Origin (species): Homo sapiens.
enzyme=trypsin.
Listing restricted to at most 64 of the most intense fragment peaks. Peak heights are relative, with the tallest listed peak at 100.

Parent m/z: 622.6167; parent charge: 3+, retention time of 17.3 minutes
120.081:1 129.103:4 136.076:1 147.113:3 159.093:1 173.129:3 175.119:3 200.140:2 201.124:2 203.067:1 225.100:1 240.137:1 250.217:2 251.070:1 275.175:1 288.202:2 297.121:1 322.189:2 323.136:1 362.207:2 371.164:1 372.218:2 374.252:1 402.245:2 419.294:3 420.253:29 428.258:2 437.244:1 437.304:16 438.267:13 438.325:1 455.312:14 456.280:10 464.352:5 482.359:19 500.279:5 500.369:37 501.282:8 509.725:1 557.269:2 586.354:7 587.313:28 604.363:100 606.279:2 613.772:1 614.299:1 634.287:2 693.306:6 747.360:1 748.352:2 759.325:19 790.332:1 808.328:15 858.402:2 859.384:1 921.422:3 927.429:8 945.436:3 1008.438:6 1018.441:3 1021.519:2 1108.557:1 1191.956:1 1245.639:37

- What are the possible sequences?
  RSPTDSDVSLDSEDSGAK (almost certain)

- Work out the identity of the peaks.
  147.113 is y1; 275.175 is y3; 362.207 is y4; 606.279 is y6; 693.306 is y7; 808.328 is y8; 921.422 is y9; 1008.438 is y10; 557.269 is b5; 759.325 is b7; 858.402 is b8; 945.436 is b9; 129.103 is y1-H2O; 200.140 is y2-H2O; 201.124 is y2-NH3; 790.332 is y8-H2O; 371.164 is b7-H2O++; 927.429 is b9-H2O

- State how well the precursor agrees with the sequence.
  Error -0.2 ppm vs. calculated m/z 622.6168.

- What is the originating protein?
  Isoform 2 of Synaptopodin (SYNPO, Q8N3V7-2), residues 853 to 870.

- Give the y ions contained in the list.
  y1, y3, y4, y6, y7, y8, y9 and y10.